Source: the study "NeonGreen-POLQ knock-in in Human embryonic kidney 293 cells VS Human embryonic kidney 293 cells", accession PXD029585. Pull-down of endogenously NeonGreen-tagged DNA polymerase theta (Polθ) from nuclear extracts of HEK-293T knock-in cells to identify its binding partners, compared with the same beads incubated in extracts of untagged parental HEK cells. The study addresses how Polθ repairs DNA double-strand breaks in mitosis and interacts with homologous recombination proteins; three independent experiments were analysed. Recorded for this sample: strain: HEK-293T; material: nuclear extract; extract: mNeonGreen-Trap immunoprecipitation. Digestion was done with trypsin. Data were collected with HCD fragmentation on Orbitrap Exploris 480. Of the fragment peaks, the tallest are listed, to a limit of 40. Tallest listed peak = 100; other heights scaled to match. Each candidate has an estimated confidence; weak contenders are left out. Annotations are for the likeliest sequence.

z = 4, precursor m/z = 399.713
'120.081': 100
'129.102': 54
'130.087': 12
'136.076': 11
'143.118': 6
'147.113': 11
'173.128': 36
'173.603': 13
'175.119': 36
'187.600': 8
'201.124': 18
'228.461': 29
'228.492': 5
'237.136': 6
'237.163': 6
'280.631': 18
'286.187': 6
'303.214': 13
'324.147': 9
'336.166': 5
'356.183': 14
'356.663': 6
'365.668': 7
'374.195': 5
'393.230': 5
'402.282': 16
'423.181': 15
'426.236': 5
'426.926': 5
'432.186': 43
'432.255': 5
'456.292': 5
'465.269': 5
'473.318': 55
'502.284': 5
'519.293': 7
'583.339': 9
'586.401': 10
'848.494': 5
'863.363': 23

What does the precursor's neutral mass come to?
The expression (m/z − 1.00728) × 4 evaluates to 1594.823 Da.

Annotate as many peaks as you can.
175.119: y1+ +R | 303.214: y2+ +K | 402.282: y3+ +V | 473.318: y4+ +A | 237.163: y4++ | 586.401: y5+ +L | 848.494: y7+ +DF | 237.136: b2+ +HV | 374.195: b3+ +H | 187.600: b3++ | 280.631: b5++ +AD | 324.147: b6++ +S | 863.363: b8+ +TD | 432.186: b8++ | 286.187: y2-NH3+ | 456.292: y4-NH3+ | 356.183: b3-H2O+ | 365.668: b7-H2O++ | 423.181: b8-H2O++ | 120.081: Imm-F

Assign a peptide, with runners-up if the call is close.
HVHADSTDFLAVKR
Confidence: 99%
Lower-ranked matches: n/a

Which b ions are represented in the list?
b2, b3, b5, b6 and b8.

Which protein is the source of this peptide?
ATP-dependent DNA helicase Q4 (RECQL4, O94761), residues 831 to 844.